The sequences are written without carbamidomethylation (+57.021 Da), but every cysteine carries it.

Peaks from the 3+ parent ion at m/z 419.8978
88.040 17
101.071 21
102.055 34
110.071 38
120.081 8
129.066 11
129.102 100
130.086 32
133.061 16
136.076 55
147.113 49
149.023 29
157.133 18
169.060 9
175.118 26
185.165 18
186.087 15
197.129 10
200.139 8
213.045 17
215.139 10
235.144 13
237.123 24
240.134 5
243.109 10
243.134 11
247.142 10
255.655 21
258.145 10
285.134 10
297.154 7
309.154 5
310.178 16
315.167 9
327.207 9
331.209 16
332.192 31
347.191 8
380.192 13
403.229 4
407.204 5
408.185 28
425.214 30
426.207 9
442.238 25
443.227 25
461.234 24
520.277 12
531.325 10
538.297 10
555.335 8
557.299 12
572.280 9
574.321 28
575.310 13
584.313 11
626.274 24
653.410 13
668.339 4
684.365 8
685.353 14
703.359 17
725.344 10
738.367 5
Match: KANQIEIEGQK
Probability: 0.99
PTMs: none
Elemental formula: C53H92N16O19
Error: -0.7 ppm
Explained intensity: 44%
Bonds covered: 7 of 10
From protein: Uncharacterized protein (DPMN_034226, A0A9D4M8K8)
Protein positions: 176-186
Taxon: Dreissena polymorpha
Neutral mass: 1256.672 Da
Order not fixed by the main ion series: K1-A2, N3-Q4, G9-Q10
What each peak is:
88.040 17 none
101.071 21 imm. Q
102.055 34 imm. E
110.071 38 none
120.081 8 none
129.066 11 none
129.102 100 y(1)-H2O
130.086 32 y(1)-NH3
133.061 16 none
136.076 55 none
147.113 49 y(1)
149.023 29 none
157.133 18 none
169.060 9 none
175.118 26 none
185.165 18 none
186.087 15 none
197.129 10 none
200.139 8 b(2)
213.045 17 none
215.139 10 none
235.144 13 none
237.123 24 none
240.134 5 none
243.109 10 none
243.134 11 none
247.142 10 none
255.655 21 none
258.145 10 y(2)-NH3
285.134 10 none
297.154 7 b(3)-NH3
309.154 5 none
310.178 16 none
315.167 9 y(3)-NH3
327.207 9 none
331.209 16 none
332.192 31 y(3)
347.191 8 none
380.192 13 none
403.229 4 none
407.204 5 none
408.185 28 none
425.214 30 b(4)-NH3
426.207 9 none
442.238 25 b(4)
443.227 25 y(4)-H2O
461.234 24 y(4)
520.277 12 none
531.325 10 none
538.297 10 b(5)-NH3
555.335 8 none
557.299 12 y(5)-NH3
572.280 9 none
574.321 28 y(5)
575.310 13 none
584.313 11 none
626.274 24 none
653.410 13 none
668.339 4 none
684.365 8 b(6)
685.353 14 y(6)-H2O
703.359 17 y(6)
725.344 10 none
738.367 5 none

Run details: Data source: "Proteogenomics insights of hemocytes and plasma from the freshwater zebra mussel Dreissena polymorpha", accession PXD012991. Species sampled: Dreissena polymorpha. Proteins were cut into peptides with trypsin. The instrument in this experiment was Q Exactive.